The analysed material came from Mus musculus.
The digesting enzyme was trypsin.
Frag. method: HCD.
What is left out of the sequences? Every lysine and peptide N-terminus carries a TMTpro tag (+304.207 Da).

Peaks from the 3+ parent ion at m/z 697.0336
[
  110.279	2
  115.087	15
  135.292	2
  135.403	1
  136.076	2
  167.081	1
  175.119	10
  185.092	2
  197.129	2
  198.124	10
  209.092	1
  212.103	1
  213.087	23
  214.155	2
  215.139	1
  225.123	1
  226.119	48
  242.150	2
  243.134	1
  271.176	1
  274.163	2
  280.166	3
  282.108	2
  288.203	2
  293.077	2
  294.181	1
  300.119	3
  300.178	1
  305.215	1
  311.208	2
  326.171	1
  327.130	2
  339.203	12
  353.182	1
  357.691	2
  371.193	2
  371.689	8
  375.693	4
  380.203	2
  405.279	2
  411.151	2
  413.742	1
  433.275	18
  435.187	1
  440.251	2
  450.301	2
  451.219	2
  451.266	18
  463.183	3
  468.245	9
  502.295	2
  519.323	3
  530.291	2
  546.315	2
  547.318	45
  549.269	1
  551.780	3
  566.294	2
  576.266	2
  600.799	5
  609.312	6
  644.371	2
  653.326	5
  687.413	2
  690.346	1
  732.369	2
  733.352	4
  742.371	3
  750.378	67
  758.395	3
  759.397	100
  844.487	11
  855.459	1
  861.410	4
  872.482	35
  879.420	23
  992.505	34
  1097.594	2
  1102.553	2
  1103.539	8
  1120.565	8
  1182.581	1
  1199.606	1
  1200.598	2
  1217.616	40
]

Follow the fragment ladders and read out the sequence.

With m/z 697.0336 and charge 3+, the precursor has a neutral mass of 2088.079 Da.

The y ladder begins at 19.018 (water plus a proton) and is read from the C-terminus:
y1 175.119: +156.101 = R
y2 288.203: +113.084 = L/I
y3 451.266: +163.063 = Y
y4 566.294: +115.028 = D
y5 653.326: +87.032 = S
y6 750.378: +97.052 = P
y7 879.420: +129.042 = E
y8 992.505: +113.085 = L/I
y9 1120.565: +128.060 = Q
y10 1217.616: +97.051 = P
From the final y ion to the whole peptide (MH+): 871.47 = a gap, left open

b series read N-terminus first; origin at a proton (1.007):
b1 433.275: +432.268 = Q with the terminal +304.21
b2 547.318: +114.043 = N
b3 644.371: +97.053 = P
b4 759.397: +115.026 = D
b5 872.482: +113.085 = L/I
b7 1097.594: +225.112 = a gap consistent with P + Q

This spectrum was matched to QNPDIPQLEPSDYLR, which has a computed mass of 2088.081 Da. Note that the steps do not separate L from I.

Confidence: 99%
Matched peaks:
- imm. Y, 136.076
- PS-18 internal, 167.081
- y1, 175.119
- PS internal, 185.092
- PQ-28 internal, 198.124
- NP internal, 212.103
- PD internal, 213.087
- QL-28 internal, 214.155
- LE-28 internal, 215.139
- LE-18 internal, 225.123
- PQ internal, 226.119
- QL internal, 242.150
- LE internal, 243.134
- y2-17, 271.176
- PSD-18 internal, 282.108
- y2, 288.203
- PSD internal, 300.119
- whole tag, 305.215
- PDI internal, 326.171
- NPD internal, 327.130
- IPQ internal, 339.203
- QLE-18 internal, 353.182
- QLE internal, 371.193
- y6(2+), 375.693
- a1, 405.279
- b1, 433.275
- y3, 451.266
- PSDY internal, 463.183
- PQLE internal, 468.245
- a2, 519.323
- b2-17, 530.291
- b2, 547.318
- y4-17, 549.269
- y9-18(2+), 551.780
- y4, 566.294
- PSDYL internal, 576.266
- y10-17(2+), 600.799
- y10(2+), 609.312
- b3, 644.371
- y5, 653.326
- y6-18, 732.369
- y6-17, 733.352
- b4-17, 742.371
- y6, 750.378
- b4, 759.397
- a5, 844.487
- b5-17, 855.459
- y7-18, 861.410
- b5, 872.482
- y7, 879.420
- y8, 992.505
- b7, 1097.594
- y9-18, 1102.553
- y9-17, 1103.539
- y9, 1120.565
- y10-18, 1199.606
- y10-17, 1200.598
- y10, 1217.616